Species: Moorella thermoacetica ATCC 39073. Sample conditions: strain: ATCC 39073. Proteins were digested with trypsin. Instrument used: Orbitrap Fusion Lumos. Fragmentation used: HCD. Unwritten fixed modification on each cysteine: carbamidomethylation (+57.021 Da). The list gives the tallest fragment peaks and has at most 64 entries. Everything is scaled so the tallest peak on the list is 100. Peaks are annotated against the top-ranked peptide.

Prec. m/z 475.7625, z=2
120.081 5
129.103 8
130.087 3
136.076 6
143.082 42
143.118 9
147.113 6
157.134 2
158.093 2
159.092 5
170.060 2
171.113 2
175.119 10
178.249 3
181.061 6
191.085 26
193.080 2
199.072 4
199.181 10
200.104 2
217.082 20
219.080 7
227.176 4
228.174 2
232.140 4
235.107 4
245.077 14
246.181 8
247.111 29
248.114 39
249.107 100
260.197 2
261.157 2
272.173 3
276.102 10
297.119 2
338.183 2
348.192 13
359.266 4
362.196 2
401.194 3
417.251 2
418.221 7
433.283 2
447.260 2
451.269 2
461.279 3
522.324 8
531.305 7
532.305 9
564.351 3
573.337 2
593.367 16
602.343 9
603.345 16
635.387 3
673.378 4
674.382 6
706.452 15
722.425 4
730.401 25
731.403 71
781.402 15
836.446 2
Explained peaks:
  129.103 y1-H2O
  130.087 y1-NH3
  136.076 imm Y
  147.113 y1
  217.082 a2
  245.077 b2
  246.181 y2
  359.266 y3
  593.367 y5
  706.452 y6
Best hit: DEIAYIVK, secure
Modified residues: none
Molecular formula: C44H71N9O14
Calculated mass: 949.5120 Da
Mass error: -1.7 ppm
Matched intensity: 15%
Bonds covered: 5 of 7
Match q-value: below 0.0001
From protein: AMP-dependent synthetase and ligase (Moth_0503, Q2RL56)
Protein positions: 87-94
Taxon: Moorella thermoacetica
Neutral mass: 949.510 Da
Stretches of unproven order: D1-E2, A4-Y5
Probable co-eluting peptide: SMGAAIWGR (2+), giving y1 175.119, b2 219.080, y2 232.140, b3 276.102, y3 418.221, y4 531.305, y5 602.343, y6 673.378, y7 730.401